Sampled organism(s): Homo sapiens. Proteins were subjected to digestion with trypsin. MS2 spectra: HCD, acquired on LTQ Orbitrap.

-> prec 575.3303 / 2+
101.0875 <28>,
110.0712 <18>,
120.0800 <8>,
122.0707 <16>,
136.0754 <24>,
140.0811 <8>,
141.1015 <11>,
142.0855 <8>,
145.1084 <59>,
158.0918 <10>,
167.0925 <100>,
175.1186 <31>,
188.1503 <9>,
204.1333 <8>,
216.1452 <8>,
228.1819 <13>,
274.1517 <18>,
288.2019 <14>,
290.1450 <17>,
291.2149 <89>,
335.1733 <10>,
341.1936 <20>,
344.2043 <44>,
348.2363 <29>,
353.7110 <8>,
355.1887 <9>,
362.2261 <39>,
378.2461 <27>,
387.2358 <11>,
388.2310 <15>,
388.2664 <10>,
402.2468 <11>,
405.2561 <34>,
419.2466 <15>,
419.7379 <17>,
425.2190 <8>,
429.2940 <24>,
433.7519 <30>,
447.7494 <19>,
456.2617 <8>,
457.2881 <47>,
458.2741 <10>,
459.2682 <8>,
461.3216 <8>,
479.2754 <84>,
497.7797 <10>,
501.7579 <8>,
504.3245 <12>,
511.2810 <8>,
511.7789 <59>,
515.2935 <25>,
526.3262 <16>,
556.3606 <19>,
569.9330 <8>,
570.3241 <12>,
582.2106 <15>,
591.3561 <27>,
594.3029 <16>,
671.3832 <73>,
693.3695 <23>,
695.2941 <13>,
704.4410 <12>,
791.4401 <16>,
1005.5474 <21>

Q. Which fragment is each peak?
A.
y1 291.2149
y2 479.2754
y3 594.3029
y4 693.3695
b1 216.1452
b2 344.2043
b3 457.2881
b4 556.3606
b5 671.3832
a1 188.1503
a3 429.2940
intact tag 145.1084

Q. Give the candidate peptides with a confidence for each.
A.
1. [iTRAQ4plex]-AQLVDM[Carbamidomethyl]K[iTRAQ4plex] (highly likely)

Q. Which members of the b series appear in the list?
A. b1, b2, b3, b4 and b5.

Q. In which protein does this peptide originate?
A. Fibrinogen alpha chain (FGA, P02671), residues 161 to 167.

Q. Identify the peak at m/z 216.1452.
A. The m/z 216.1452 peak is b1, meaning the first residue (A), charge 1+.